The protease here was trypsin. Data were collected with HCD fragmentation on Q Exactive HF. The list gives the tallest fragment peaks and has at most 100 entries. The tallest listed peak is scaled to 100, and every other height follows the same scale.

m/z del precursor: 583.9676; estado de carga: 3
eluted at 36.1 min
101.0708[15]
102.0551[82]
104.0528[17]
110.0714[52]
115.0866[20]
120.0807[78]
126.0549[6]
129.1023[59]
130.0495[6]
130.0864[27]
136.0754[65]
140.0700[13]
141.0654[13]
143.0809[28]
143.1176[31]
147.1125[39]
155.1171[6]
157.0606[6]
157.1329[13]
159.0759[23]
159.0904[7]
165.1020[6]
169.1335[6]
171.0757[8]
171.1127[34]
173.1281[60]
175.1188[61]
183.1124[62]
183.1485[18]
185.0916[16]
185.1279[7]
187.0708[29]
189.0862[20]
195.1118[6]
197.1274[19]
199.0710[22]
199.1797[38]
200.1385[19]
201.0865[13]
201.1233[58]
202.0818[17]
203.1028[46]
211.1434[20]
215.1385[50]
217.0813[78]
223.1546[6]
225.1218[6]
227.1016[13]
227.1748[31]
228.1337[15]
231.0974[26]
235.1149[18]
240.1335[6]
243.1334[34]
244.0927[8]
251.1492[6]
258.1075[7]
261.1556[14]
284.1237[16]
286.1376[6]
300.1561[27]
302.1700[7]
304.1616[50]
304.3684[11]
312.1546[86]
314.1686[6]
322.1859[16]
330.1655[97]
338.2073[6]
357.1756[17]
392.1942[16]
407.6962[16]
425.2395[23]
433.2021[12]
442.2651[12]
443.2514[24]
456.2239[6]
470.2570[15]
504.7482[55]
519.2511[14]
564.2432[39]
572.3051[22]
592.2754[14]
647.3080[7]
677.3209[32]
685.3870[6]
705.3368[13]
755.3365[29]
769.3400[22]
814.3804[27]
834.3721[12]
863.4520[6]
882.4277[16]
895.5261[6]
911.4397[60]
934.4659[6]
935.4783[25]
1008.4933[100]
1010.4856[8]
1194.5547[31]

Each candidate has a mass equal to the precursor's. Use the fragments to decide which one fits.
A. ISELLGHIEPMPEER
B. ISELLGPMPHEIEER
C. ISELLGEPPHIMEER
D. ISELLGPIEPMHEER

C, i.e. ISELLGEPPHIMEER.

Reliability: secure, 99%
Peak annotations: y1 (175.1188); y2 (304.1616); y3 (433.2021); y4 (564.2432); y5 (677.3209); y6 (814.3804); y6++ (407.6962); y7 (911.4397); y7++ (456.2239); y8 (1008.4933); y8++ (504.7482); y10 (1194.5547); b2 (201.1233); b3 (330.1655); b4 (443.2514); b2-H2O (183.1124); b3-H2O (312.1546); b4-H2O (425.2395); a2 (173.1281); a3 (302.1700); GEP internal (284.1237); LGE internal (300.1561); PPHIME internal (705.3368); imm. E (102.0551); imm. M (104.0528); imm. H (110.0714)